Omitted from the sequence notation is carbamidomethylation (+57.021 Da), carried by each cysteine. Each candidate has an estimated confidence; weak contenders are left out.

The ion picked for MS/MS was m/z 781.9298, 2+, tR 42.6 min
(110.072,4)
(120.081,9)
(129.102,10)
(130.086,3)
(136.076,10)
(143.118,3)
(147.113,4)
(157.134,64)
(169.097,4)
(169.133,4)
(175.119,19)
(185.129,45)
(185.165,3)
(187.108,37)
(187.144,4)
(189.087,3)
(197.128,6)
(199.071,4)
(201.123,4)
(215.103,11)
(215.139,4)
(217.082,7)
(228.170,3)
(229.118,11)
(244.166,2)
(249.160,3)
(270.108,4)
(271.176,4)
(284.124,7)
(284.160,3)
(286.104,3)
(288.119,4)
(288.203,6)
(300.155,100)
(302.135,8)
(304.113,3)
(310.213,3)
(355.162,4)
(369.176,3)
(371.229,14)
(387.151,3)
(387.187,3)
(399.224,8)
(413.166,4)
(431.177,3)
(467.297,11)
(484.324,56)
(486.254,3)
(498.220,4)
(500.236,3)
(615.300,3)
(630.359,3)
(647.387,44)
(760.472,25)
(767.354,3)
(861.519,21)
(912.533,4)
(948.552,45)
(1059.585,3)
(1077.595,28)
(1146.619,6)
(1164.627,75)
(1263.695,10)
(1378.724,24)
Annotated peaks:
136.076 Imm-Y
157.134 a2+
169.097 int VS-H2O
169.133 int PV-CO
175.119 y1+
185.129 b2+
187.108 int VS
187.144 int TL-CO
189.087 int ST
197.128 int PV
199.071 int SE-H2O
201.123 int ID-CO
215.103 int DV
215.139 int TL
217.082 int SE
229.118 int ID
271.176 y2-NH3+
284.124 int DVS-H2O
286.104 int SES-H2O
288.203 y2+
300.155 b3+
302.135 int DVS
304.113 int SES
310.213 int PVL
371.229 a4+
399.224 b4+
431.177 int DVSE
467.297 y4-NH3+
484.324 y4+
486.254 b5+
615.300 b6+
630.359 y5-NH3+
647.387 y5+
760.472 y6+
861.519 y7+
948.552 y8+
1059.585 y9-H2O+
1077.595 y9+
1146.619 y10-H2O+
1164.627 y10+
1263.695 y11+
1378.724 y12+
Possible identities:
- AIDVSESTLYPVLR [99%]
Precursor error: +6.3 ppm; Share of listed intensity explained: 90%; Taxon: Roseburia intestinalis; Residues the ladder does not order: A1-I2, P11-V12

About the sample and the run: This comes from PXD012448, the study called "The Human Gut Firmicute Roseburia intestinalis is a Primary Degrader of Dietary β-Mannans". Sample: Roseburia intestinalis L1-82. Sample conditions: strain: L1-82; genome: PRJNA30005; medium: YCFA with 0.5% acetylated galactoglucomannan; time: mid-exponential phase. Proteins were digested with trypsin. Fragmentation: HCD; instrument: Q Exactive.